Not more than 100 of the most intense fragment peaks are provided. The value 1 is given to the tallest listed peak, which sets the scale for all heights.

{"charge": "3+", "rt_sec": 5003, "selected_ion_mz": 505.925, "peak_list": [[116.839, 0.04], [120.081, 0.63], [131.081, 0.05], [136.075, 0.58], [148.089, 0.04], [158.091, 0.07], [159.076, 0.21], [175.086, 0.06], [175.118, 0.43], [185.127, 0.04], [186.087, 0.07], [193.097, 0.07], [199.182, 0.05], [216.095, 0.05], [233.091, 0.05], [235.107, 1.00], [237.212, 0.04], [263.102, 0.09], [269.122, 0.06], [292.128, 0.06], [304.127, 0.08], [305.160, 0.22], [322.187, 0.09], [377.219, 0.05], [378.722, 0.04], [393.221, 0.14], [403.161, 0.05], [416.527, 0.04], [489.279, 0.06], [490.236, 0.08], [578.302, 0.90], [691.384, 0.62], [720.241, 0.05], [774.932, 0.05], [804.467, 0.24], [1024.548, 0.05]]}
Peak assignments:
y1 +R: 175.118
y2 +F: 322.187
y3 +A: 393.221
y5 +AN: 578.302
y6 +L: 691.384
y7 +L: 804.467
y9 +GY: 1024.548
b2 +DF: 263.102
y1-NH3: 158.091
y2-NH3: 305.160
y4-NH3: 490.236
b4-H2O: 403.161
a2: 235.107
int SA-CO: 131.081
int SA: 159.076
int LA: 185.127
int AN: 186.087
int AGY: 292.128
immonium F: 120.081
immonium Y: 136.075
Proposed sequence: DFSAAGYLLANAFR
Match probability: 99%
Mods: none
Calculated mass: 1514.7518 Da
Bonds covered: 8 of 13
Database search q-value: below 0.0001
Precursor neutral mass: 1514.753 Da
Residues the ladder does not order: D1-F2, S3-A5, G6-Y7, A10-N11

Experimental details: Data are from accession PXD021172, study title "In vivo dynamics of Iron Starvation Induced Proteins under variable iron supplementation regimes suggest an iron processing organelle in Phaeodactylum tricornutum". The biological source of the sample is Phaeodactylum tricornutum. Enzymatic digestion was performed using trypsin. Spectra from Q Exactive Plus.